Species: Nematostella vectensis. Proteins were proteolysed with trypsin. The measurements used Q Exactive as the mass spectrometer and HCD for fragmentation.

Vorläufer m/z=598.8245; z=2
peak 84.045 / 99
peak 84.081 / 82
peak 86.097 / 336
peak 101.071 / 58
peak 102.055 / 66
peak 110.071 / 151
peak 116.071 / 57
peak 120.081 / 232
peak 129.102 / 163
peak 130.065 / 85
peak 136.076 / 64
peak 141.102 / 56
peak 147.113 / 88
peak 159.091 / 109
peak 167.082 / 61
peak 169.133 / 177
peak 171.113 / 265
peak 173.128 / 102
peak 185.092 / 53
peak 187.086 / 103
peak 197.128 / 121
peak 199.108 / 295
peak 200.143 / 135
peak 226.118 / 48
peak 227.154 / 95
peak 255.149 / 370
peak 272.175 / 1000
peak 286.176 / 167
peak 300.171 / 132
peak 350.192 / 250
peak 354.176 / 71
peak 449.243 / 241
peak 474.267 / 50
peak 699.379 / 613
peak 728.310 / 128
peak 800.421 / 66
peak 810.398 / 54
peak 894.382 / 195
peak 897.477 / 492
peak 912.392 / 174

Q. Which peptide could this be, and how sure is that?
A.
1. WIPTPQQAQK (0.99)

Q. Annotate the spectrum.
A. 147.113 y1, 474.267 y4, 699.379 y6, 350.192 y6^2+, 800.421 y7, 897.477 y8, 449.243 y8^2+, 300.171 b2, 129.102 y1-18, 272.175 a2, 171.113 internal PT-28, 199.108 internal PT, 226.118 internal PQ, 354.176 internal PQQ, 84.045 immonium Q-17, 84.081 immonium K-17, 86.097 immonium L/I, 101.071 immonium Q, 159.091 immonium W

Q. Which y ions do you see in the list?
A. y1, y4, y6, y7 and y8.